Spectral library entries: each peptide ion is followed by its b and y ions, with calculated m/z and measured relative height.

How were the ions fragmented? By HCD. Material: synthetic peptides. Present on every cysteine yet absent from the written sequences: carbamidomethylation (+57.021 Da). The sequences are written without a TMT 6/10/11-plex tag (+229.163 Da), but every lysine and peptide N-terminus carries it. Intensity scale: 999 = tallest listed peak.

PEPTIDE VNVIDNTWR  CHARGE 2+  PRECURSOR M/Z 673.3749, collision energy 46
x: 175.119 | I: 839 | label: y1+
x: 329.239 | I: 440 | label: b1+
x: 361.198 | I: 200 | label: y2+
x: 443.282 | I: 999 | label: b2+
x: 462.246 | I: 70 | label: y3+
x: 542.350 | I: 629 | label: b3+
x: 576.289 | I: 519 | label: y4+
x: 655.434 | I: 130 | label: b4+
x: 691.316 | I: 50 | label: y5+
x: 770.461 | I: 360 | label: b5+
x: 804.400 | I: 40 | label: y6+
x: 884.504 | I: 90 | label: b6+
x: 903.468 | I: 30 | label: y7+
x: 1017.511 | I: 30 | label: y8+

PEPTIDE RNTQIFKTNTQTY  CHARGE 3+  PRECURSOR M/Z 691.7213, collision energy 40
x: 182.081 | I: 825 | label: y1+
x: 250.661 | I: 116 | label: b2++
x: 283.129 | I: 639 | label: y2+
x: 365.214 | I: 581 | label: b4++
x: 386.271 | I: 290 | label: b1+
x: 421.756 | I: 267 | label: b5++
x: 495.290 | I: 163 | label: b6++
x: 601.362 | I: 186 | label: b3+
x: 673.919 | I: 488 | label: b7++
x: 724.443 | I: 290 | label: b8++
x: 729.421 | I: 325 | label: b4+
x: 781.464 | I: 999 | label: b9++
x: 831.988 | I: 186 | label: b10++
x: 842.505 | I: 139 | label: b5+
x: 896.018 | I: 232 | label: b11++
x: 989.573 | I: 267 | label: b6+
x: 1231.652 | I: 128 | label: y8+

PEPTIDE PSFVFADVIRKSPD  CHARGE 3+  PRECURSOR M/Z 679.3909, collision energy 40
x: 231.098 | I: 250 | label: y2+
x: 318.130 | I: 80 | label: y3+
x: 414.255 | I: 260 | label: b2+
x: 416.248 | I: 50 | label: y5++
x: 522.324 | I: 999 | label: y7++
x: 561.323 | I: 440 | label: b3+
x: 615.356 | I: 70 | label: y9++
x: 660.392 | I: 649 | label: b4+
x: 675.387 | I: 290 | label: y4+
x: 681.393 | I: 50 | label: b10++
x: 688.890 | I: 100 | label: y10++
x: 738.425 | I: 110 | label: y11++
x: 807.460 | I: 200 | label: b5+
x: 811.959 | I: 140 | label: y12++
x: 831.489 | I: 70 | label: y5+
x: 855.475 | I: 90 | label: y13++
x: 878.497 | I: 100 | label: b6+
x: 993.524 | I: 659 | label: b7+
x: 1043.641 | I: 90 | label: y7+
x: 1092.593 | I: 100 | label: b8+
x: 1158.668 | I: 100 | label: y8+
x: 1229.705 | I: 90 | label: y9+
x: 1376.774 | I: 130 | label: y10+

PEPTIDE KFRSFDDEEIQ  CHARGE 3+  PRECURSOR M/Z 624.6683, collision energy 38
x: 147.076 | I: 919 | label: y1+
x: 260.160 | I: 130 | label: y2+
x: 294.218 | I: 30 | label: b1++
x: 445.802 | I: 70 | label: b3++
x: 587.428 | I: 50 | label: b1+
x: 620.366 | I: 430 | label: b6++
x: 677.880 | I: 999 | label: b7++
x: 742.401 | I: 569 | label: b8++
x: 806.922 | I: 989 | label: b9++
x: 863.464 | I: 30 | label: b10++

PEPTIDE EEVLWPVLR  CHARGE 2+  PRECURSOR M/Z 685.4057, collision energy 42
x: 175.119 | I: 849 | label: y1+
x: 288.203 | I: 90 | label: y2+
x: 359.213 | I: 300 | label: b1+
x: 387.271 | I: 20 | label: y3+
x: 484.324 | I: 310 | label: y4+
x: 488.255 | I: 629 | label: b2+
x: 587.324 | I: 729 | label: b3+
x: 670.404 | I: 130 | label: y5+
x: 700.408 | I: 999 | label: b4+
x: 783.488 | I: 100 | label: y6+
x: 882.556 | I: 120 | label: y7+
x: 886.487 | I: 260 | label: b5+
x: 983.540 | I: 20 | label: b6+
x: 1011.599 | I: 100 | label: y8+
x: 1082.608 | I: 30 | label: b7+

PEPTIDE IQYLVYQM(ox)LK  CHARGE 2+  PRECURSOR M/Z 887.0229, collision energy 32
x: 343.254 | I: 729 | label: b1+
x: 376.276 | I: 569 | label: y1+
x: 471.313 | I: 559 | label: b2+
x: 489.360 | I: 230 | label: y2+
x: 634.376 | I: 500 | label: b3+
x: 636.395 | I: 90 | label: y3+
x: 747.460 | I: 649 | label: b4+
x: 764.454 | I: 80 | label: y4+
x: 846.529 | I: 999 | label: b5+
x: 927.517 | I: 220 | label: y5+
x: 1009.592 | I: 320 | label: b6+
x: 1026.586 | I: 200 | label: y6+
x: 1137.651 | I: 290 | label: b7+
x: 1139.670 | I: 80 | label: y7+
x: 1284.686 | I: 50 | label: b8+
x: 1302.733 | I: 90 | label: y8+
x: 1397.770 | I: 60 | label: b9+
x: 1430.792 | I: 120 | label: y9+

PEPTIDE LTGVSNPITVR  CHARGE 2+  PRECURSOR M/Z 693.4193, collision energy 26
x: 175.119 | I: 589 | label: y1+
x: 274.187 | I: 70 | label: y2+
x: 343.254 | I: 909 | label: b1+
x: 375.235 | I: 70 | label: y3+
x: 444.302 | I: 320 | label: b2+
x: 501.323 | I: 140 | label: b3+
x: 585.372 | I: 200 | label: y5+
x: 600.392 | I: 320 | label: b4+
x: 687.424 | I: 170 | label: b5+
x: 699.415 | I: 120 | label: y6+
x: 786.447 | I: 260 | label: y7+
x: 801.467 | I: 679 | label: b6+
x: 885.515 | I: 90 | label: y8+
x: 898.520 | I: 50 | label: b7+
x: 942.537 | I: 320 | label: y9+
x: 1011.604 | I: 220 | label: b8+
x: 1043.584 | I: 999 | label: y10+
x: 1112.651 | I: 130 | label: b9+
x: 1211.720 | I: 160 | label: b10+

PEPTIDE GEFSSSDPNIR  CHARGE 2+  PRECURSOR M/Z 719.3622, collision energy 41
x: 175.119 | I: 190 | label: y1+
x: 287.192 | I: 50 | label: b1+
x: 288.203 | I: 40 | label: y2+
x: 402.246 | I: 10 | label: y3+
x: 416.234 | I: 150 | label: b2+
x: 499.299 | I: 999 | label: y4+
x: 563.303 | I: 80 | label: b3+
x: 650.335 | I: 70 | label: b4+
x: 737.367 | I: 40 | label: b5+
x: 824.399 | I: 30 | label: b6+
x: 875.422 | I: 10 | label: y8+
x: 939.426 | I: 270 | label: b7+
x: 1022.490 | I: 10 | label: y9+
x: 1150.521 | I: 20 | label: b9+
x: 1151.533 | I: 10 | label: y10+

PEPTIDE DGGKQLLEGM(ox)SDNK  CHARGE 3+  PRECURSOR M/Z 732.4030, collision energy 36
x: 345.197 | I: 400 | label: b1+
x: 376.276 | I: 266 | label: y1+
x: 408.753 | I: 133 | label: b4++
x: 472.782 | I: 533 | label: b5++
x: 490.319 | I: 932 | label: y2+
x: 529.324 | I: 932 | label: b6++
x: 585.866 | I: 799 | label: b7++
x: 605.346 | I: 333 | label: y3+
x: 650.387 | I: 999 | label: b8++
x: 678.898 | I: 400 | label: b9++
x: 692.378 | I: 400 | label: y4+
x: 752.416 | I: 67 | label: b10++
x: 853.445 | I: 133 | label: b12++
x: 896.435 | I: 133 | label: y6+
x: 926.006 | I: 67 | label: y13++
x: 944.557 | I: 133 | label: b5+
x: 1025.477 | I: 133 | label: y7+
x: 1057.641 | I: 133 | label: b6+
x: 1170.725 | I: 67 | label: b7+
x: 1299.767 | I: 133 | label: b8+

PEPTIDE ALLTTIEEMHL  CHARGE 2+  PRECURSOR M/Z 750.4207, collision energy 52
x: 269.161 | I: 310 | label: y2+
x: 301.207 | I: 939 | label: b1+
x: 414.291 | I: 999 | label: b2+
x: 527.375 | I: 609 | label: b3+
x: 628.423 | I: 450 | label: b4+
x: 729.471 | I: 310 | label: b5+
x: 842.555 | I: 50 | label: b6+
x: 971.597 | I: 40 | label: b7+

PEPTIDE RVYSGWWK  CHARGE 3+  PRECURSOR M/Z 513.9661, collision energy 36
x: 193.639 | I: 80 | label: b1++
x: 368.221 | I: 80 | label: b4++
x: 376.276 | I: 999 | label: y1+
x: 386.271 | I: 80 | label: b1+
x: 396.732 | I: 120 | label: b5++
x: 489.772 | I: 160 | label: b6++
x: 562.355 | I: 919 | label: y2+
x: 582.811 | I: 120 | label: b7++
x: 648.403 | I: 80 | label: b3+
x: 748.434 | I: 80 | label: y3+
x: 792.457 | I: 200 | label: b5+
x: 805.456 | I: 80 | label: y4+
x: 892.488 | I: 40 | label: y5+
x: 978.536 | I: 200 | label: b6+
x: 1055.551 | I: 40 | label: y6+
x: 1164.615 | I: 40 | label: b7+